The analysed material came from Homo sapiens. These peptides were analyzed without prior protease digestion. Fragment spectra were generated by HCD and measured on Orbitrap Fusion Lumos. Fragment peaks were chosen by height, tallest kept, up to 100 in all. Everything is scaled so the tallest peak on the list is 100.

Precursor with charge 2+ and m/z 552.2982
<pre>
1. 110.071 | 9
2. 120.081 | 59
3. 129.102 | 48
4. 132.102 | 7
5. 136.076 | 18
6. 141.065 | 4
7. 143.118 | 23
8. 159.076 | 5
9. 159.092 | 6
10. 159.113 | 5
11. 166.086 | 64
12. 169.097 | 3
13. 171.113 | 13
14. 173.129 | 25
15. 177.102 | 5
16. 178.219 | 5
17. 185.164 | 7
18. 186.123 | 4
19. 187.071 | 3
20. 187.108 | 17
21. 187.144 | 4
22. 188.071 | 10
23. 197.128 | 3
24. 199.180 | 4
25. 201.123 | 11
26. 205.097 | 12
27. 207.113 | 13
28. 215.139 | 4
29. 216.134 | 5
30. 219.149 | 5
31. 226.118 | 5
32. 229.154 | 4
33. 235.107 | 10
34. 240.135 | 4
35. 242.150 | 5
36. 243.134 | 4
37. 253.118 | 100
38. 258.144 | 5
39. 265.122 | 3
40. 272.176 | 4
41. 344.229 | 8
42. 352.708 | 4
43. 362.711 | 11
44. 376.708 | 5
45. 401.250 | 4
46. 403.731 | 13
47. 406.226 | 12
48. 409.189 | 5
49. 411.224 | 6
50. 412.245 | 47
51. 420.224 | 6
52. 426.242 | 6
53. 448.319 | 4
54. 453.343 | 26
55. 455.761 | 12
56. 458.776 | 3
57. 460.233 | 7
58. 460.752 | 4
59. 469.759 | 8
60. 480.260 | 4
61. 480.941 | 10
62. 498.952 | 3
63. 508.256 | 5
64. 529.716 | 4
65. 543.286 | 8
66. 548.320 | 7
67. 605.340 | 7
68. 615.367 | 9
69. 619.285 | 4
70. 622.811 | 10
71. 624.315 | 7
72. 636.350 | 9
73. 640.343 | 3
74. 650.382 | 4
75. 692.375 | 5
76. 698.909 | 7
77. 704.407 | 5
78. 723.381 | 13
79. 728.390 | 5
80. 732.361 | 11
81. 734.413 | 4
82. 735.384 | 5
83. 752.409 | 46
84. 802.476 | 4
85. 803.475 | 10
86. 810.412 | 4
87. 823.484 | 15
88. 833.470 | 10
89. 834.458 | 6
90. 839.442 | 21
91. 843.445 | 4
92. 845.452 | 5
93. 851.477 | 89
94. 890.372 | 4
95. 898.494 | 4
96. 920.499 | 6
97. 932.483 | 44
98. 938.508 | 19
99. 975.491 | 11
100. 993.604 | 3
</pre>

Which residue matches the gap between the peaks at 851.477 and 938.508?
The gap equals 87.031 and corresponds to serine (S), which has a residue mass of 87.032.

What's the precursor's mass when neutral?
The neutral mass is 1102.582 Da, from (m/z − 1.00728) × 2.

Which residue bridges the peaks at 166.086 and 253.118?
Spacing 87.032 -> serine (S), residue mass 87.032.

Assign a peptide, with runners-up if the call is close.
1. KSKGFGFVSF, secure

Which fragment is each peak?
  166.086 y1
  253.118 y2
  975.491 y9
  216.134 b2
  344.229 b3
  401.250 b4
  548.320 b5
  605.340 b6
  752.409 b7
  376.708 b7(2+)
  851.477 b8
  426.242 b8(2+)
  938.508 b9
  469.759 b9(2+)
  235.107 y2-18
  735.384 b7-17
  833.470 b8-18
  834.458 b8-17
  920.499 b9-18
  460.752 b9-18(2+)
  823.484 a8
  159.113 internal-VS-28
  169.097 internal-VS-18
  177.102 internal-GF-28
  186.123 internal-KG
  187.108 internal-VS
  205.097 internal-GF
  409.189 internal-GFGF
  420.224 internal-SKGF
  120.081 immonium F

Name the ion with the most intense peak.
m/z 253.118 represents y2, namely the last 2 residues (SF), charge 1+.

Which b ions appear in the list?
b2, b3, b4, b5, b6, b7, b8 and b9.

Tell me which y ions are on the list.
y1, y2 and y9.